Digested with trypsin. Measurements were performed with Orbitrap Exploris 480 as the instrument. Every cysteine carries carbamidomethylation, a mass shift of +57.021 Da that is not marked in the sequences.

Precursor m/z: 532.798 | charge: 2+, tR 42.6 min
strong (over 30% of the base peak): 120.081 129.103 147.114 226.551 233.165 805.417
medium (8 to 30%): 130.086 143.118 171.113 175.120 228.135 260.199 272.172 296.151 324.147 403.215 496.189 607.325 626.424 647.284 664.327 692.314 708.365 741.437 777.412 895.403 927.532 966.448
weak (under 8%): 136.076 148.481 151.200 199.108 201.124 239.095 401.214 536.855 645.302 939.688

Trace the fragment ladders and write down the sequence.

The precursor appears at m/z 532.798 with charge 2+; its neutral mass is 1063.581 Da.

y ions read from the C-terminal end; the starting point is water plus a proton (19.018):
y1 147.114: +128.096 = K
y2 260.199: +113.085 = L/I
y? 626.424: +366.225 = an open gap
y? 741.437: +115.013 = D
y? 927.532: +186.095 = W
MH+ - last y ion: 137.06 = H

b fragments, read from the N-terminus, starting with one proton (1.007):
b2 324.147: +323.140 = possibly H + W
b4 496.189: +172.042 = possibly D + G
b6 692.314: +196.125 = possibly P + V
(MH+ - H2O) less the final b ion: 354.26 = an open gap

Between the cleavages of b 496.189 and y 626.424, by the precursor mass: 57.02 = G
Between the cleavages of b 692.314 and y 260.199, by the precursor mass: 113.08 = L/I

That gives HWDG{196.125}LLK; these steps do not settle the rest. Read L as L or I.

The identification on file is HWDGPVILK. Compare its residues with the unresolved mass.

196.125: PV, 196.121 by calculation
Calculated mass 1063.581 Da; observed 1063.581 Da.

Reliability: 0.99
What each peak is:
y1 +K	147.114
y2 +L	260.199
y6	626.424
y7 +D	741.437
y8 +W	927.532
b2 +HW	324.147
b4 +DG	496.189
b6 +PV	692.314
y1-18	129.103
y1-17	130.086
a2	296.151